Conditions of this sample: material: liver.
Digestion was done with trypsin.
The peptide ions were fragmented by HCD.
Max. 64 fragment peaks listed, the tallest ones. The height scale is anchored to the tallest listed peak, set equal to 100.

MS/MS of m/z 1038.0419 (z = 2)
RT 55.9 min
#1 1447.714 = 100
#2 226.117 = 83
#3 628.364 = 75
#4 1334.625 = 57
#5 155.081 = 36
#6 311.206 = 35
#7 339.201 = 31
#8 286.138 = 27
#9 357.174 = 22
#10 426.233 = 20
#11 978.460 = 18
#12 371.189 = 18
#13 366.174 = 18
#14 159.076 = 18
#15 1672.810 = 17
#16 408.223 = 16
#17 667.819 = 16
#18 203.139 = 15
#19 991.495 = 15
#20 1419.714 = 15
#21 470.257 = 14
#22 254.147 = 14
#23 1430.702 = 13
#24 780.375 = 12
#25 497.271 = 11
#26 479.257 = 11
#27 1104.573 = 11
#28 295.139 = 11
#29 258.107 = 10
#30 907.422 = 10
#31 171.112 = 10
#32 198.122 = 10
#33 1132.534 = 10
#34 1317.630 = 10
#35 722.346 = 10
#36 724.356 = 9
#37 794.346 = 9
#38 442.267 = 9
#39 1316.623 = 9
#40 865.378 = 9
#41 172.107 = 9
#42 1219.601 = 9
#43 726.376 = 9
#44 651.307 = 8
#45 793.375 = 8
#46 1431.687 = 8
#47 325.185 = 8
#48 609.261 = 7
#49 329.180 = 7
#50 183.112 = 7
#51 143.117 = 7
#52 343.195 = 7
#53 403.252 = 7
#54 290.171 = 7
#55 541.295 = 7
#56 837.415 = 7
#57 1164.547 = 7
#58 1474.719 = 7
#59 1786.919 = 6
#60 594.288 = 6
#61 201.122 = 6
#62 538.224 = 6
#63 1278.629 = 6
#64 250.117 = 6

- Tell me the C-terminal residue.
  Leucine or isoleucine (L/I).

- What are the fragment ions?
  a2+ at 143.117, internal PG at 155.081, internal SA at 159.076, b2+ at 171.112, internal LS-H2O at 183.112, internal LS at 201.122, y2+ at 203.139, internal PGA at 226.117, internal ADA at 258.107, b3+ at 286.138, y3+ at 290.171, a4+ at 329.180, internal LPGA at 339.201, internal ALSA at 343.195, b4+ at 357.174, internal HLD at 366.174, internal ADAL at 371.189, y4+ at 403.252, internal PGALS at 426.233, b5+ at 470.257, internal PGALSA at 497.271, b6+ at 541.295, y7+ at 628.364, b14++ at 667.819, b15++ at 724.356, b8+ at 726.376, b9-NH3+ at 780.375, b10-NH3+ at 837.415, b11+ at 991.495, b12+ at 1104.573, b13+ at 1219.601, b14-H2O+ at 1316.623, b14-H2O+ 13C at 1317.630, b14+ at 1334.625, a15+ at 1419.714, b15-NH3+ at 1430.702, b15+ at 1447.714, b18+ at 1672.810

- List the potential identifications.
  VADALANAAGHLDDLPGALSAL
ID confidence: confident

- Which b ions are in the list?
  b2, b3, b4, b5, b6, b8, b11, b12, b13, b14, b15 and b18.

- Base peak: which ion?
  m/z: 1447.714 | Ion: b15+ | Description: the first 15 residues (VADALANAAGHLDDL), charge 1+

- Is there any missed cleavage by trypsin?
  Count: 0.